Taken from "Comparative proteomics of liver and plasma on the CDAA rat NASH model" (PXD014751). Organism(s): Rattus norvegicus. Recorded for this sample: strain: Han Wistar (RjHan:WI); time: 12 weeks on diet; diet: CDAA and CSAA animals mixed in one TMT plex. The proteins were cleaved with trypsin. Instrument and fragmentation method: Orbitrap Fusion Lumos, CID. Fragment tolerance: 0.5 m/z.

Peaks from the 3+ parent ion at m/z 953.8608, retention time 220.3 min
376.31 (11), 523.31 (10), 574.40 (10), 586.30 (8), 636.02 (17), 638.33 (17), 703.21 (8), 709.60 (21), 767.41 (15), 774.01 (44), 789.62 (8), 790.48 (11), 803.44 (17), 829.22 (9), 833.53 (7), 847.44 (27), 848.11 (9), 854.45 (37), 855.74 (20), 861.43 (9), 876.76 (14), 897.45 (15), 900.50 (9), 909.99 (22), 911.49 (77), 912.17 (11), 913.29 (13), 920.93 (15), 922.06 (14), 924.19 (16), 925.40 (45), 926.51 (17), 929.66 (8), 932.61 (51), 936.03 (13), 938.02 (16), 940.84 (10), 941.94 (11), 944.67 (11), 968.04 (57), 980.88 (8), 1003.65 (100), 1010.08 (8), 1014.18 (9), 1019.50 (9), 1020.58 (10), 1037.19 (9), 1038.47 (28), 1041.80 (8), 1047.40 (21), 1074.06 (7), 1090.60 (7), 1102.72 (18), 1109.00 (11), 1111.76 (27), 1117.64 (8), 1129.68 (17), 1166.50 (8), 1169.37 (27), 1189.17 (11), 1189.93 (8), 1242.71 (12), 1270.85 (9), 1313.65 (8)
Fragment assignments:
y(1)	376.31
y(2)	523.31
b(6)++	586.30
b(7)++	636.02
y(3)	638.33
b(8)++	709.60
y(4)	767.41
b(9)++	774.01
b(10)++	847.44
y(5)	854.45
b(11)++	911.49
y(6)	925.40
y(6) M+1	926.51
b(12)++	968.04
b(13)++	1003.65
y(7)-H2O	1020.58
y(7)	1038.47
b(14)++	1047.40
b(15)-H2O++	1102.72
b(15)++	1111.76
y(8)	1166.50
b(16)++	1169.37
b(17)++ or a(7)	1242.71
b(7)	1270.85
y(9)	1313.65
ID: [+229.1629]-IK[+229.1629]ELTQVFEFQLASEDM[+15.9949]K[+229.1629]
Posterior probability: 0.99
Other contenders: none found
Modified residues: a TMT 6/10/11-plex tag on the N-terminus, a TMT 6/10/11-plex tag on K2, oxidation on M17 and a TMT 6/10/11-plex tag on K18; Calculated mass: 2858.5708 Da; Error: -3.6 ppm; Matched intensity: 58%; Bonds covered: 12 of 17; From protein: 3-alpha-hydroxysteroid dehydrogenase (Akr1c9, P23457); Taxon: Rattus norvegicus; Neutral mass: 2858.561 Da; Residues whose order the peaks leave open: I1-Q6